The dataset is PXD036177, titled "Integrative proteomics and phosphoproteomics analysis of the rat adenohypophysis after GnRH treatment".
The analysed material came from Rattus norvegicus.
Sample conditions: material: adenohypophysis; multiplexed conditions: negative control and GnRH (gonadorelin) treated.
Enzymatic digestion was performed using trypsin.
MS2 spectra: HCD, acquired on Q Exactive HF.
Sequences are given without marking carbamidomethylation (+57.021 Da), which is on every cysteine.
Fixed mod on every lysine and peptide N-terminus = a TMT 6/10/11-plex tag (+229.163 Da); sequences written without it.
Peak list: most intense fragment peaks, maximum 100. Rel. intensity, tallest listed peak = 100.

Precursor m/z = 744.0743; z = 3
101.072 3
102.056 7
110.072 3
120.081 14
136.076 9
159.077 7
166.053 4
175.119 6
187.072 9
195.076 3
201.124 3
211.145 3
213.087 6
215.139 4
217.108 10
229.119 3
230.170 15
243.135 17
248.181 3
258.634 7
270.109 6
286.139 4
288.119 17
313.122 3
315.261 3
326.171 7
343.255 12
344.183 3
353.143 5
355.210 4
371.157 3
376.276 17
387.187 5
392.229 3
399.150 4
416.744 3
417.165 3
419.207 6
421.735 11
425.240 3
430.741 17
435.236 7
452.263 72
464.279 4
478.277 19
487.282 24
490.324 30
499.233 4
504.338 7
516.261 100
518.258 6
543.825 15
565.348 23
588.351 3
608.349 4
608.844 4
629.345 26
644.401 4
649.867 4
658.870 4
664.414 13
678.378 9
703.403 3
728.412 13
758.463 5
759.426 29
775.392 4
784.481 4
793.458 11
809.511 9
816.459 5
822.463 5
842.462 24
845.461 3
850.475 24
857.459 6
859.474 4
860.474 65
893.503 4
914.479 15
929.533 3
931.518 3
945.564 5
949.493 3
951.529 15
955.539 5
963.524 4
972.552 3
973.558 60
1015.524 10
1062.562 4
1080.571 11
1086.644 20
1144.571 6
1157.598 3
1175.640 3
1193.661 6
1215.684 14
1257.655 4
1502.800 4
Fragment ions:
516.261 → y4
452.263 → y4-CH4SO
860.474 → b6
973.558 → b7
490.324 → b2
759.426 → b5
629.345 → y5
850.475 → y8-CH4SO
842.462 → b6-H2O
565.348 → y5-CH4SO
1086.644 → b8
243.135 → int LE
288.119 → int ETG
951.529 → y9-CH4SO
230.170 → whole tag
914.479 → y8
1215.684 → b9
120.081 → imm F
728.412 → y6
664.414 → y6-CH4SO
343.255 → b1
1080.571 → y10-CH4SO
793.458 → y7-CH4SO
1015.524 → y9
187.072 → int GE
326.171 → int LET-H2O
258.634 → y4(2+)
102.056 → imm E
159.077 → int TG
175.119 → y1
1144.571 → y10
419.207 → y3
1193.661 → y11-CH4SO
270.109 → int PGD
857.459 → y7
945.564 → a7
387.187 → int GDTI
955.539 → b7-H2O
499.233 → y4-NH3
644.401 → b4
215.139 → int TI
1502.800 → b12
286.139 → int GEV
355.210 → y3-CH4SO
1257.655 → y11
417.165 → int ETGE
315.261 → a1
211.145 → int IP
344.183 → int LET
229.119 → int EV
371.157 → int PGDT
201.124 → int EV-CO
Peptide matches: {"IFPGDTILETGEVIPPM[Oxidation]R": "secure"}
Mods: oxidation on M17
Elemental formula: C98[13C]4H165N22[15N]O30S
Explained intensity: 73%
Bond coverage: 15 of 17
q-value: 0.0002
Source protein: NADH dehydrogenase [ubiquinone] 1 beta subcomplex subunit 6 (Ndufb6, A6IIR1)
Species: Rattus norvegicus
Observed mass: 2229.201 Da